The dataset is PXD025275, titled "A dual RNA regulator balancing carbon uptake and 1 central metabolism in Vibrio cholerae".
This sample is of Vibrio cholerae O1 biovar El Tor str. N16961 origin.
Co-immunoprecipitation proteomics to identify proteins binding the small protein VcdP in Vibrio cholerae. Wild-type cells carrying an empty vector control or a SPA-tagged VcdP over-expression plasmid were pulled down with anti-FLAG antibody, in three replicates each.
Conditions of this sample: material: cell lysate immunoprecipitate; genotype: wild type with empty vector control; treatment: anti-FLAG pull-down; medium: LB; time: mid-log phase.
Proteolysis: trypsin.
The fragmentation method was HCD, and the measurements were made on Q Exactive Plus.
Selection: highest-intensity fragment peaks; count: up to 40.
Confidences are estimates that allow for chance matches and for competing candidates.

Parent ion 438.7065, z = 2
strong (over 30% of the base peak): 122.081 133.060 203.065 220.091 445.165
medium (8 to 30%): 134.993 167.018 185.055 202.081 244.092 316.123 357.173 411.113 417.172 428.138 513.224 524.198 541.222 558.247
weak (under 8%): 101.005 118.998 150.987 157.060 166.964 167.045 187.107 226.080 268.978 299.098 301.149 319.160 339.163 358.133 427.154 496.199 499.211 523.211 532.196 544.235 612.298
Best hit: SNNEIVSN - very strong, 99%
Mods: none
Chemical formula: C34H57N11O16
Explained intensity: 73%
Bonds covered: 6 of 7
From protein: Large ribosomal subunit protein uL24 (rplX, Q9KNZ5)
Order not fixed by the main ion series: S1-N2
Annotation:
mz,ion
133.060,y1
185.055,b2-NH3
187.107,VS internal
202.081,b2
203.065,y2-NH3
220.091,y2
226.080,NE-H2O internal
244.092,NE internal
299.098,b3-NH3
301.149,y3-H2O
316.123,b3
319.160,y3
339.163,NEI-H2O internal
357.173,NEI internal
358.133,NNE internal
417.172,a4
427.154,b4-H2O
428.138,b4-NH3
445.165,b4
541.222,b5-NH3
558.247,b5